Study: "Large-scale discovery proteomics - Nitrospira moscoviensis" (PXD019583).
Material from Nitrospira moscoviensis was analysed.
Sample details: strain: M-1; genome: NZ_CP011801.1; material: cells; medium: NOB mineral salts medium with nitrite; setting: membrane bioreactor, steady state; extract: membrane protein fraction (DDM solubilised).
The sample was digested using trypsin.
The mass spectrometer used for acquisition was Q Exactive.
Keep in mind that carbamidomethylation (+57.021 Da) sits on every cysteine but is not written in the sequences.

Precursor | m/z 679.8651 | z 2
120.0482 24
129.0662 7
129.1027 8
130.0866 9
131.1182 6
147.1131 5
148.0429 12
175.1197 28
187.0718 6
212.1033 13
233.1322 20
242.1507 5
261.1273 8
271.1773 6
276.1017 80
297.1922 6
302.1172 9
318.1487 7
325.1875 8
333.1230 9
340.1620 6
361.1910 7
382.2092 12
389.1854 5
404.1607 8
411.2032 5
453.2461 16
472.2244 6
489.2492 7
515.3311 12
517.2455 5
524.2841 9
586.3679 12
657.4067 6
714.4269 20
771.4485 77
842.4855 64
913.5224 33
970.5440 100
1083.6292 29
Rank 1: GAM(+15.99)IGAAGGAAGGLLR, probability 99%
Modified residues: oxidation on M3
Elemental formula: C56H99N19O18S
Calculated monoisotopic mass: 1357.7136 Da
Precursor mass error: +1.5 ppm
Backbone bonds with an ion: 11 of 15
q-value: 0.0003
Protein: Glycine-zipper-containing OmpA-like membrane domain-containing protein (NITMOv2_2440, A0A0K2GD29)
Order not fixed by the main ion series: G1-A2, G12-L15
Annotated peaks:
b2	129.0662
y1	175.1197
b3-CH4SO	212.1033
int. M(+15.99)I-CO	233.1322
int. IGA	242.1507
int. M(+15.99)I	261.1273
y2-NH3	271.1773
b3	276.1017
int. M(+15.99)IG	318.1487
b4-CH4SO	325.1875
a4	361.1910
b5-CH4SO	382.2092
b4	389.1854
b6-CH4SO	453.2461
a6	489.2492
y5	515.3311
b6	517.2455
b7-CH4SO	524.2841
y6	586.3679
y7	657.4067
y8	714.4269
y9	771.4485
y10	842.4855
y11	913.5224
y12	970.5440
y13	1083.6292